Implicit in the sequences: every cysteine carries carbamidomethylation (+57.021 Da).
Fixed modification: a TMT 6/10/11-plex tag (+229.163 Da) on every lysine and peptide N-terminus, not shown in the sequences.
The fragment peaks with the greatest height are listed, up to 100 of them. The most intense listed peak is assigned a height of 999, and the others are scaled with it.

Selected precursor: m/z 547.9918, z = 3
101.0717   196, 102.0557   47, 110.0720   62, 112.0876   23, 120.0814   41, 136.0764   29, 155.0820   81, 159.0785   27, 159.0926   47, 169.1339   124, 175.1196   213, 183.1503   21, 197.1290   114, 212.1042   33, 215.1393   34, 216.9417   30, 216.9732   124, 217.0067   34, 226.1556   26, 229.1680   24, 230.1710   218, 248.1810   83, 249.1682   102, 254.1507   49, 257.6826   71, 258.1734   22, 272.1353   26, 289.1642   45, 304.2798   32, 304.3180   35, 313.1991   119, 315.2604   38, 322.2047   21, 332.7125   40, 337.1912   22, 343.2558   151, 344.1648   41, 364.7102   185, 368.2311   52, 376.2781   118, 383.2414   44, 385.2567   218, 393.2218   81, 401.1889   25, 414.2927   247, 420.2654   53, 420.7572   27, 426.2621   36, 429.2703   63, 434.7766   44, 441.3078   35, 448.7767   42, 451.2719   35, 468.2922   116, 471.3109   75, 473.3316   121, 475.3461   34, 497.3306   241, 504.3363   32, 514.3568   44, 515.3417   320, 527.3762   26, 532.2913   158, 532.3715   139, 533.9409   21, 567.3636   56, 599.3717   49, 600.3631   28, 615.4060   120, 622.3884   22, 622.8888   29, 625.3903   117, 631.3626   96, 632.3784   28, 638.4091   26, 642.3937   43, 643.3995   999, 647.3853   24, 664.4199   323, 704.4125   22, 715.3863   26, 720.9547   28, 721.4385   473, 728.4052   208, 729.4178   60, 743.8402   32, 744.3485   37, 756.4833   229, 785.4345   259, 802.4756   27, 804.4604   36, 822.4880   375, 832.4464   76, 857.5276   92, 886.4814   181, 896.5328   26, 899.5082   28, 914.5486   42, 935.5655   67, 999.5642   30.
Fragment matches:
y1: 175.1196
y3: 385.2567
y4: 532.2913
y5: 631.3626
y6: 728.4052
y6²⁺: 364.7102
y7: 785.4345
y7²⁺: 393.2218
y8: 886.4814
y9: 999.5642
b1: 343.2558
b2: 414.2927
b3: 515.3417
b4: 643.3995
b5: 756.4833
b6: 857.5276
b7: 914.5486
y3-NH3: 368.2311
y4-CH4SO: 468.2922
y5-CH4SO: 567.3636
y6-CH4SO: 664.4199
y6-CH4SO²⁺: 332.7125
y7-CH4SO: 721.4385
y8-CH4SO: 822.4880
y9-CH4SO: 935.5655
b3-H2O: 497.3306
b4-H2O: 625.3903
b7-H2O: 896.5328
a1: 315.2604
a4: 615.4060
GP internal: 155.0820
TG internal: 159.0785
PV-CO internal: 169.1339
PV internal: 197.1290
LT internal: 215.1393
GPV internal: 254.1507
PVM(ox) internal: 344.1648
GPVM(ox) internal: 401.1889
imm Q: 101.0717
imm R-NH3: 112.0876
cleaved tag: 230.1710
Best match: LATQLTGPVM(ox)PIR 99%
Error: +3.0 ppm
Share of listed intensity explained: 71%
Backbone bonds with an ion: 11 of 12
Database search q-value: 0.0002
Observed mass: 1640.954 Da

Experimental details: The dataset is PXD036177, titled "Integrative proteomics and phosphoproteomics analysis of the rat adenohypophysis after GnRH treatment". Origin (species): Rattus norvegicus. Sample conditions: material: adenohypophysis; multiplexed conditions: negative control and GnRH (gonadorelin) treated. Proteins were cut into peptides with trypsin. For these measurements the instrument was Q Exactive HF and fragmentation was done by HCD.